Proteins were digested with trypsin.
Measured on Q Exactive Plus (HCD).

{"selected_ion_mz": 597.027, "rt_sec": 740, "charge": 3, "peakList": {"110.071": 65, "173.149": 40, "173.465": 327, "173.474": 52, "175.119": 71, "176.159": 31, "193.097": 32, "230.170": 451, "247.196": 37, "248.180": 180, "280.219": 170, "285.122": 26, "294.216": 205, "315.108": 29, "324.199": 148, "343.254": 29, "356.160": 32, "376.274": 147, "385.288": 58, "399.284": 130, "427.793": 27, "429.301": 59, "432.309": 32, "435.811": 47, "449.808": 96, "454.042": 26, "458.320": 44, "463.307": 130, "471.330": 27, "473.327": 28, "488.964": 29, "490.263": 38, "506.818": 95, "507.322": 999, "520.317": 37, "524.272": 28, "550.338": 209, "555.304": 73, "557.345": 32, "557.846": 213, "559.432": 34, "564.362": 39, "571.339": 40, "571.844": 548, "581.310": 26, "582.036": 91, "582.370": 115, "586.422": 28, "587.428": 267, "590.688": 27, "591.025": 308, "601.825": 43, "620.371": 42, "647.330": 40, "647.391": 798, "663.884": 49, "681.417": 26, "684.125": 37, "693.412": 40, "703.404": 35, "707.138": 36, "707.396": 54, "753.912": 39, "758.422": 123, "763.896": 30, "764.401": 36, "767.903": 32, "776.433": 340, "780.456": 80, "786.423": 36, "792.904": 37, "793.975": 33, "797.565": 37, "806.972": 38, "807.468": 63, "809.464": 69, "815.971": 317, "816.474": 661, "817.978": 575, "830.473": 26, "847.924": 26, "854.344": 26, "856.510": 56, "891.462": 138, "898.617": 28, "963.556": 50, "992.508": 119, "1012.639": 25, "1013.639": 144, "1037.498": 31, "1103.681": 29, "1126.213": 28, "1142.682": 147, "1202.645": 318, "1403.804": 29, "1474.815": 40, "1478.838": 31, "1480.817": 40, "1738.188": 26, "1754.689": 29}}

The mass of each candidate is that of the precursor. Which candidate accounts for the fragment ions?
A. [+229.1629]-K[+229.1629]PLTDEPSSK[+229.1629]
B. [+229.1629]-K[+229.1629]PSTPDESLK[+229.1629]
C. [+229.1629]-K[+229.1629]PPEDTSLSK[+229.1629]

It's A: [+229.1629]-K[+229.1629]PLTDEPSSK[+229.1629]. Ion matches (b and y): 23 for A, 6 for B and 8 for C.

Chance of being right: 99%
Ion assignments: 230.170 -> cleaved tag, 294.216 -> b1^2+, 324.199 -> y4^2+, 376.274 -> y1, 399.284 -> b3^2+, 449.808 -> b4^2+, 463.307 -> y2, 507.322 -> b5^2+, 550.338 -> y3, 559.432 -> a1, 571.844 -> b6^2+, 587.428 -> b1, 591.025 -> prec-H2O^3+, 601.825 -> y9^2+, 620.371 -> b7^2+, 647.391 -> y4, 663.884 -> b8^2+, 707.396 -> b9^2+, 758.422 -> y5-H2O, 776.433 -> y5, 797.565 -> b3, 891.462 -> y6, 898.617 -> b4, 992.508 -> y7, 1013.639 -> b5, 1142.682 -> b6, 1202.645 -> y9